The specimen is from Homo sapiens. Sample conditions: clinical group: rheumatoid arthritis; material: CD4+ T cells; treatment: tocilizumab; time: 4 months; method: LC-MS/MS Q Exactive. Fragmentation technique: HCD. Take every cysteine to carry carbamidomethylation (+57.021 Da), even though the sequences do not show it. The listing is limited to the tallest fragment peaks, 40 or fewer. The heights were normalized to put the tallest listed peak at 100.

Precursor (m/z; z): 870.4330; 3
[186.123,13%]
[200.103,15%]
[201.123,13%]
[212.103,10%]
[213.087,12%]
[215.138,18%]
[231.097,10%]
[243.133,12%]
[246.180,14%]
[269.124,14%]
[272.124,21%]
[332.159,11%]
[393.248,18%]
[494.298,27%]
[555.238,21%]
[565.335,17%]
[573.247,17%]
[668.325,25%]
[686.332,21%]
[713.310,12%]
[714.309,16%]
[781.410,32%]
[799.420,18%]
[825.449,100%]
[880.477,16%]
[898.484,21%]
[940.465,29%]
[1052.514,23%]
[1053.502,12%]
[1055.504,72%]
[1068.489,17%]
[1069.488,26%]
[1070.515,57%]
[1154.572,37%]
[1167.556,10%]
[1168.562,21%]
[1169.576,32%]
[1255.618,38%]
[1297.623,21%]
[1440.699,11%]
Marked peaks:
246.180  y2 +VK
393.248  y3 +F
494.298  y4 +T
565.335  y5 +A
825.449  y7 +PY
940.465  y8 +D
1055.504  y9 +D
1154.572  y10 +V
1255.618  y11 +T
1440.699  y13 +GQ
573.247  b5
686.332  b6 +I
799.420  b7 +L
898.484  b8 +V
555.238  b5-H2O
668.325  b6-H2O
781.410  b7-H2O
880.477  b8-H2O
1052.514  b10-H2O
1053.502  b10-NH3
231.097  a2
186.123  internal-GK
201.123  internal-TV
213.087  internal-DP
215.138  internal-EI-CO
243.133  internal-EI
272.124  internal-VGD
332.159  internal-PYA
Sequence: EEGKEILVGDVGQTVDDPYATFVK
P(correct): 99%
Other possibilities: nothing close
Modified residues: none; Calculated monoisotopic mass: 2608.2908 Da; Share of listed intensity explained: 73%; Bonds covered: 14 of 23